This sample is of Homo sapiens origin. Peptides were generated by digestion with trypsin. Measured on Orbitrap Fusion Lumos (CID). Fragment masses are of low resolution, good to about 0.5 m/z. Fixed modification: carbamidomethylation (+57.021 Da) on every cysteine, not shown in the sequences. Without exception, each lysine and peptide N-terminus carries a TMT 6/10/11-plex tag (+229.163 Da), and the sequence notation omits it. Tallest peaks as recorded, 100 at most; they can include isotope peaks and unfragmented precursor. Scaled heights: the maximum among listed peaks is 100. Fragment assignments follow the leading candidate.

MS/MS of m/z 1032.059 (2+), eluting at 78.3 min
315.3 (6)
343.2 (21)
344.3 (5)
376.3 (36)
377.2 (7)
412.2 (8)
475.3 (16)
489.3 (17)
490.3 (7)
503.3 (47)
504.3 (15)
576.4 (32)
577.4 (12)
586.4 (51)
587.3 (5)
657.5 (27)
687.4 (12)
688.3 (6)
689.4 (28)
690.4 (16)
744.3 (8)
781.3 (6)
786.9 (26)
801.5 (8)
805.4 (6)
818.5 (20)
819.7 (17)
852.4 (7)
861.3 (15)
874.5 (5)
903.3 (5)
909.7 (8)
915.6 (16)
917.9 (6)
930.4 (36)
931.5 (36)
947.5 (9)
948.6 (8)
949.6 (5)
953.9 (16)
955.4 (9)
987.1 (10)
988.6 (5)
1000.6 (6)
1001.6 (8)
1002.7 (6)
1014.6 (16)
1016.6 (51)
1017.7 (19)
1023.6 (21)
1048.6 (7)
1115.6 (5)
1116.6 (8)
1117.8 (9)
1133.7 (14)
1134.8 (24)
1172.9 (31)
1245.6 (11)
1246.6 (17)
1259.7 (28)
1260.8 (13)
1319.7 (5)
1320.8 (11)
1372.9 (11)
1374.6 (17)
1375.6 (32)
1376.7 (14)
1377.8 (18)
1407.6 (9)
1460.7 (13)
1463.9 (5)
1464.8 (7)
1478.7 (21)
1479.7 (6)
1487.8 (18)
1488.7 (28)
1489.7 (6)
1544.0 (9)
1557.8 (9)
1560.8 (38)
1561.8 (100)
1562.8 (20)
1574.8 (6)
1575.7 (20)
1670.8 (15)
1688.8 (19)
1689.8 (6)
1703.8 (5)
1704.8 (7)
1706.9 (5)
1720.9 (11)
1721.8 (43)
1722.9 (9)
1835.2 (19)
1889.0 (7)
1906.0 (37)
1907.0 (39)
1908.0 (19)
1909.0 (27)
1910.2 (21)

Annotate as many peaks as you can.
y1+ 376.3
y2+ 489.3
y3+ 576.4
y4+ 689.4
y5+ 818.5
y6+ 947.5
y8+ 1133.7
y10+ 1319.7
y11+ 1376.7
y12+ 1463.9
y13+ 1560.8
y14+ 1720.9
b1+ 343.2
b2+ 503.3
b4+ 687.4
b5+ 744.3
b7+ 930.4
b9+ 1116.6
b10+ 1245.6
b11+ 1374.6
b12+ 1487.8
b13+ 1574.8
y8-H2O+ 1115.6
y14-NH3+ 1703.8
a1+ 315.3
a2+ 475.3
a8+ 1001.6
b6+ or y5-NH3+ 801.5
y1+ isotope 377.2
y2+ isotope 490.3
b2+ isotope 504.3
y3+ isotope 577.4
b4+ isotope 688.3
y4+ isotope 690.4
y14-NH3+ isotope 1704.8

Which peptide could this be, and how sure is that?
LCPSGGEVSEELSLK
Assignment confidence: very strong

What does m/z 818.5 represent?
Peak at m/z 818.5, assigned y5+: the last 5 residues (ELSLK), charge 1+.

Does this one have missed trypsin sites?
No missed sites.